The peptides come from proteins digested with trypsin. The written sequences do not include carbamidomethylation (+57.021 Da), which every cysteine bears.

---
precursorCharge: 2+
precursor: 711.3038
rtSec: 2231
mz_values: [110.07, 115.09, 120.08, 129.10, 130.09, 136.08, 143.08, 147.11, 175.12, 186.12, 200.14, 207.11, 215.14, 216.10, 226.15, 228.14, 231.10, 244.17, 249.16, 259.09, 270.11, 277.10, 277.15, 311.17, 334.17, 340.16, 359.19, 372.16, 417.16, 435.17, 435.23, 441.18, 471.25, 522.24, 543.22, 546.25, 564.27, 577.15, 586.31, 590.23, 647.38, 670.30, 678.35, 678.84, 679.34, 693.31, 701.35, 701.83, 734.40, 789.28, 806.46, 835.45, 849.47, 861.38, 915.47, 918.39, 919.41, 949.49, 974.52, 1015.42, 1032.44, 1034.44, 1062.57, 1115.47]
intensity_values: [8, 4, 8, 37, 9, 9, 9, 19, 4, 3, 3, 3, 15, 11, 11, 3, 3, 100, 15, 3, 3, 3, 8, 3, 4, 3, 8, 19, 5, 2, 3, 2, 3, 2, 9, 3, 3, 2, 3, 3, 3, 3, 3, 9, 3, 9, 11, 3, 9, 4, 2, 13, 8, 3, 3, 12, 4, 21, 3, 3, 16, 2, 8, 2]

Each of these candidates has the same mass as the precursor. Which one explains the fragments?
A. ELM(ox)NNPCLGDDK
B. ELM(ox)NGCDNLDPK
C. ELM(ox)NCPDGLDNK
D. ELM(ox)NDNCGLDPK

B, which is ELM(ox)NGCDNLDPK.

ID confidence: 0.99
Assigned peaks:
- y1-18, 129.10
- y1-17, 130.09
- y1, 147.11
- NL-28 internal, 200.14
- a2, 215.14
- y2-18, 226.15
- NL internal, 228.14
- y2, 244.17
- y3, 359.19
- b3-18, 372.16
- b5-18, 543.22
- y5, 586.31
- y6, 701.35
- y7, 861.38
- y8, 918.39
- y9-17, 1015.42
- y9, 1032.44
- y10-64, 1115.47